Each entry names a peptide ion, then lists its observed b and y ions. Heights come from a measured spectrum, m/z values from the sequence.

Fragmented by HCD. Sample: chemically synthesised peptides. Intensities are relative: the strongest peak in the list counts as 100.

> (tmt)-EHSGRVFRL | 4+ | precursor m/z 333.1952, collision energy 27
534.340,6.0 [y4]; 496.272,4.0 [b2]; 486.280,6.0 [y8++]; 435.271,10.0 [y3]; 417.751,100.0 [y7++]; 400.226,5.0 [b8+++];
374.235,19.0 [y6++]; 359.213,62.0 [b1]; 348.193,1.0 [b7+++]; 324.523,10.0 [y8+++]; 320.666,2.0 [b4++]; 292.156,3.0 [b3++];
288.203,3.0 [y2]; 266.147,2.0 [b5+++]; 248.639,19.0 [b2++]; 132.102,1.0 [y1]

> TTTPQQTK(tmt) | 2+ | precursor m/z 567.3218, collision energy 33
931.541,3.0 [y6]; 830.493,45.0 [y5]; 733.441,14.0 [y4]; 605.382,58.0 [y3]; 477.323,40.0 [y2]; 466.274,21.0 [y6++];
415.750,100.0 [y5++]; 376.276,15.0 [y1]; 367.224,3.0 [y4++]; 203.103,2.0 [b2]

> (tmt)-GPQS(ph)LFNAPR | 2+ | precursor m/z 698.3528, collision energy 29
1221.587,7.0 [b9]; 1109.514,7.0 [y9]; 1053.497,24.0 [b7]; 939.454,12.0 [b6]; 717.404,100.0 [y6]; 604.320,45.0 [y5];
512.303,34.0 [b3]; 457.252,53.0 [y4]; 343.209,50.0 [y3]; 287.192,77.0 [b1]; 272.172,87.0 [y2]; 175.119,41.0 [y1]

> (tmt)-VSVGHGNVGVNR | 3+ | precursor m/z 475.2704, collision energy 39
909.465,6.0 [y9]; 852.443,6.0 [y8]; 715.385,100.0 [y7]; 709.419,2.0 [b5]; 658.363,35.0 [y6]; 572.361,39.0 [b4];
544.320,25.0 [y5]; 518.790,11.0 [b9++]; 515.339,8.0 [b3]; 490.280,5.0 [b8++]; 455.236,10.0 [y9++]; 445.252,65.0 [y4];
440.746,42.0 [b7++]; 426.725,28.0 [y8++]; 416.271,20.0 [b2]; 388.230,8.0 [y3]; 383.724,29.0 [b6++]; 355.213,21.0 [b5++];
289.162,7.0 [y2]; 175.119,31.0 [y1]

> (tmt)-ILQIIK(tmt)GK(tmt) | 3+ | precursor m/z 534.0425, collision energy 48
1144.782,3.0 [y6]; 1016.723,4.0 [y5]; 903.639,13.0 [y4]; 810.565,14.0 [b5]; 790.555,13.0 [y3]; 697.481,35.0 [b4];
629.437,17.0 [y7++]; 584.397,90.0 [b3]; 572.895,14.0 [y6++]; 508.865,13.0 [y5++]; 456.338,56.0 [b2]; 452.323,13.0 [y4++];
433.297,74.0 [y2]; 395.781,12.0 [y3++]; 376.276,43.0 [y1]; 343.254,100.0 [b1]

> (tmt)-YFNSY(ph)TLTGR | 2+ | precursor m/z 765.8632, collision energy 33
1356.607,13.0 [b9]; 1299.586,4.0 [b8]; 1198.538,14.0 [b7]; 1138.493,31.0 [y9]; 1085.454,16.0 [b6]; 991.424,18.0 [y8];
984.407,8.0 [b5]; 877.382,17.0 [y7]; 790.349,5.0 [y6]; 741.377,14.0 [b4]; 654.345,25.0 [b3]; 547.320,10.0 [y5];
540.302,35.0 [b2]; 446.272,13.0 [y4]; 393.234,100.0 [b1]; 333.188,43.0 [y3]; 232.140,62.0 [y2]; 175.119,62.0 [y1]

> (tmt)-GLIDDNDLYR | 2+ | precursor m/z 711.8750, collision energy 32
1248.631,20.0 [b9]; 1136.558,7.0 [y9]; 1085.568,31.0 [b8]; 1023.474,12.0 [y8]; 972.484,100.0 [b7]; 910.390,14.0 [y7];
857.457,8.0 [b6]; 795.363,41.0 [y6]; 743.414,53.0 [b5]; 680.336,53.0 [y5]; 628.387,45.0 [b4]; 566.293,4.0 [y4];
513.360,22.0 [b3]; 451.266,63.0 [y3]; 400.276,21.0 [b2]; 338.182,6.0 [y2]; 287.192,10.0 [b1]; 175.119,31.0 [y1]

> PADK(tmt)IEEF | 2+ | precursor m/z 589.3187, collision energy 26
1080.578,6.0 [y7]; 1009.540,13.0 [y6]; 894.513,5.0 [y5]; 883.509,16.0 [b6]; 754.466,18.0 [b5]; 641.382,15.0 [b4];
506.779,100.0 [b7++]; 442.258,51.0 [b6++]; 424.171,6.0 [y3]; 377.737,35.0 [b5++]; 321.195,40.0 [b4++]; 295.129,6.0 [y2];
284.124,9.0 [b3]; 169.097,13.0 [b2]; 166.086,40.0 [y1]

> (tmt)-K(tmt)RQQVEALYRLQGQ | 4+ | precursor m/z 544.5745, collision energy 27
1077.569,3.2 [y9]; 948.526,12.9 [y8]; 877.489,9.7 [y7]; 764.405,38.7 [y6]; 706.443,19.4 [b8++]; 677.074,96.8 [b13+++];
658.067,100.0 [b12+++]; 649.901,45.2 [b7++]; 615.381,22.6 [b11+++]; 614.382,22.6 [b6++]; 601.342,12.9 [y5]; 577.686,35.5 [b10+++];
549.861,3.2 [b5++]; 525.652,9.7 [b9+++]; 471.298,48.4 [b8+++]; 436.298,6.5 [b3++]; 433.603,48.4 [b7+++]; 409.924,87.1 [b6+++];
372.268,3.2 [b2++]; 366.910,9.7 [b5+++]; 333.887,9.7 [b4+++]; 204.098,29.0 [y2]; 147.076,41.9 [y1]